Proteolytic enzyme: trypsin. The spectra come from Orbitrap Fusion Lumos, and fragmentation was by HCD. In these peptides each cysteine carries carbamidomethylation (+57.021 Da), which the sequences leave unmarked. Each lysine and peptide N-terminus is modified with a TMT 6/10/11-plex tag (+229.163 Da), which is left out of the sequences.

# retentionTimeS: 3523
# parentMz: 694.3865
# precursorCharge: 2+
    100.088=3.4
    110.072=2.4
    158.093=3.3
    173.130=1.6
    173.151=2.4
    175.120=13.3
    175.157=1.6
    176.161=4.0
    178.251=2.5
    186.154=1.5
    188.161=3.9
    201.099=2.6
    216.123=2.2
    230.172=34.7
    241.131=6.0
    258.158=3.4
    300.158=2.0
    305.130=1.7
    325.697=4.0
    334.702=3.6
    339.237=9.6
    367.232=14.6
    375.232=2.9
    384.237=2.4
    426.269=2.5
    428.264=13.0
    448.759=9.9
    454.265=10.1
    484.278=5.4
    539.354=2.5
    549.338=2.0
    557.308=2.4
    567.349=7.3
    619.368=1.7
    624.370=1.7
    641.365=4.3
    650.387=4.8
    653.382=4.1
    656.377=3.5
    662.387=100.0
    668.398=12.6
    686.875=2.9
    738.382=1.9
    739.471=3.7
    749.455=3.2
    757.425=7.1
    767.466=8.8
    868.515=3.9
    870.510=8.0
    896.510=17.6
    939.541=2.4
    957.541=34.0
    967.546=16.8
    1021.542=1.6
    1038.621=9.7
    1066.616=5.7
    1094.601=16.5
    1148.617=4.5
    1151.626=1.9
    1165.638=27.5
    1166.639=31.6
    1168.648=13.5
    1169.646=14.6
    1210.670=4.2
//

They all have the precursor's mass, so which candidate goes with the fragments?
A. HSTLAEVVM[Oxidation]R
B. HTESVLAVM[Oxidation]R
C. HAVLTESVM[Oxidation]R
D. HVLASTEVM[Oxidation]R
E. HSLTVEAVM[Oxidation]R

HSLTVEAVM[Oxidation]R, option E. Match counts for b and y ions: 8 for A, 8 for B, 6 for C, 6 for D and 13 for E.

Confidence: 99%
Ion assignments:
- y1 +R, 175.120
- y9, 1021.542
- b1 +H, 367.232
- b2 +S, 454.265
- b3 +L, 567.349
- b4 +T, 668.398
- b5 +V, 767.466
- b5^2, 384.237
- b6 +E, 896.510
- b6^2, 448.759
- b7 +A, 967.546
- b7^2, 484.278
- b8 +V, 1066.616
- y1-17, 158.093
- y2-64, 258.158
- y2-17, 305.130
- y4-64, 428.264
- y5-64, 557.308
- y6-64, 656.377
- y7-64, 757.425
- y8-64, 870.510
- y9-64, 957.541
- b3-18, 549.338
- b4-18, 650.387
- b5-18, 749.455
- b5-18^2, 375.232
- a1, 339.237
- a2, 426.269
- a3, 539.354
- a5, 739.471
- a6, 868.515
- a8, 1038.621
- parent-64^2, 662.387
- VEA internal, 300.158
- immonium H, 110.072
- cleaved tag, 230.172